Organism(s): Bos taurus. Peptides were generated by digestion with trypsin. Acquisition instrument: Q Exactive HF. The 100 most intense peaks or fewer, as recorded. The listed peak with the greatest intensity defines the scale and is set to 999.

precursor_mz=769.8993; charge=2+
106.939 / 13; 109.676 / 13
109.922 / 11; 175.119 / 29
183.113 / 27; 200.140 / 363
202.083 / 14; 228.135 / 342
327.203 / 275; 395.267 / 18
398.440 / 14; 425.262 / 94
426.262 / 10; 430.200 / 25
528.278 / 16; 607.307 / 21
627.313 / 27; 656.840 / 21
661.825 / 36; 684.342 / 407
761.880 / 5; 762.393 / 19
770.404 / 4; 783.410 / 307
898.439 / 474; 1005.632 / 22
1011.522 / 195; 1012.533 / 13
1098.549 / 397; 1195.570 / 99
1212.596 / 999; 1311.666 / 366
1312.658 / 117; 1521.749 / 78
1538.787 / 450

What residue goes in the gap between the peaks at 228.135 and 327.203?
The two peaks differ by 99.068; this matches valine (V), residue mass 99.068.

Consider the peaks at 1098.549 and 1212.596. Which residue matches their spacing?
Difference 114.047, in line with asparagine (N) (residue mass 114.043).

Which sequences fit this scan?
NLVNSLDVGSDHIR (high)

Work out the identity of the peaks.
175.119 (y1); 425.262 (y3); 684.342 (y6); 783.410 (y7); 898.439 (y8); 1011.522 (y9); 1098.549 (y10); 1212.596 (y11); 1311.666 (y12); 228.135 (b2); 327.203 (b3); 528.278 (b5); 1195.570 (y11-NH3); 200.140 (a2); 1538.787 (prec); 202.083 (int(NS)); 426.262 (y3 M+1); 1012.533 (y9 M+1); 1312.658 (y12 M+1)

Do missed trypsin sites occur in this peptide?
It has none.

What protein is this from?
Collagen alpha-3(VI) chain (COL6A3, E1BB91), residues 663 to 676.